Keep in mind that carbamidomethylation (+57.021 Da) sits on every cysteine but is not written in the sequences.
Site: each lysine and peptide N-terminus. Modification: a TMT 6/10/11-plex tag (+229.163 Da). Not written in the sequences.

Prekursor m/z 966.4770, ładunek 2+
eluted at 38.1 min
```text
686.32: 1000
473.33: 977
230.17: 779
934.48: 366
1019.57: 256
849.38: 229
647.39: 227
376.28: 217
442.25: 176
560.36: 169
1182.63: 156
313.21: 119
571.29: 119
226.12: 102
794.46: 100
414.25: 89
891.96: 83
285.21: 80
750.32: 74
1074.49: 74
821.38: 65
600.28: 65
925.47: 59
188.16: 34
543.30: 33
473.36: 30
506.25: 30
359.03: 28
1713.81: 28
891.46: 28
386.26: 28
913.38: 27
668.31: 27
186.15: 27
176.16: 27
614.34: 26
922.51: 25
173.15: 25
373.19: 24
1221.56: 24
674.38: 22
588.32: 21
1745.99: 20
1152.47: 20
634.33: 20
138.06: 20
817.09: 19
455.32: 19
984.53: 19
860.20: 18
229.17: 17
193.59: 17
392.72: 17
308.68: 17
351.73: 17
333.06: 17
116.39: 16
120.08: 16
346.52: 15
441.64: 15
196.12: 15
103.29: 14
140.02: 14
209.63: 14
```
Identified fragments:
  376.28 y(1)
  473.33 y(2)
  560.36 y(3)
  647.39 y(4)
  794.46 y(5)
  922.51 y(6)
  1019.57 y(7)
  1182.63 y(8)
  506.25 b(2)
  750.32 b(4)
  913.38 b(5)
  455.32 y(2)-H2O
  442.25 b(2)-CH4SO
  571.29 b(3)-CH4SO
  686.32 b(4)-CH4SO
  849.38 b(5)-CH4SO
  1074.49 b(7)-CH4SO
  1221.56 b(8)-CH4SO
  934.48 parent-CH4SO 2+
  373.19 int(PQF)
  120.08 imm. F
  230.17 whole tag
Potential peptides:
* M(+15.99)EEDYPQFSSPK [99%]
Formula: C80[13C]8H132N16[15N]2O28S
Matched intensity: 79%
Bonds covered: 9 of 11
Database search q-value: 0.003
From protein: Alpha-2-antiplasmin (Serpinf2, Q61247)
Protein's organism: Mus musculus
Observed mass: 1930.939 Da
Residues whose order the peaks leave open: M1-E2, E3-D4

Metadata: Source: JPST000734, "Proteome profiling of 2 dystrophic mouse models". Source species: Mus musculus. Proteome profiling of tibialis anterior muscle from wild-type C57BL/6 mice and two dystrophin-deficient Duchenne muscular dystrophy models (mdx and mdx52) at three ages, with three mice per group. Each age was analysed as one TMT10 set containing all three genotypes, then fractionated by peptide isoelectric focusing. Conditions of this sample: strain: C57BL/6 background; material: tibialis anterior muscle; health: mixed: healthy and Duchenne muscular dystrophy models; time: 80 weeks of age; multiplexed genotypes: wild type, mdx, mdx52 (3 mice each); fraction: IEF fraction 26. The proteins underwent trypsin digestion. Tandem mass spectra were obtained on Q Exactive by means of HCD fragmentation.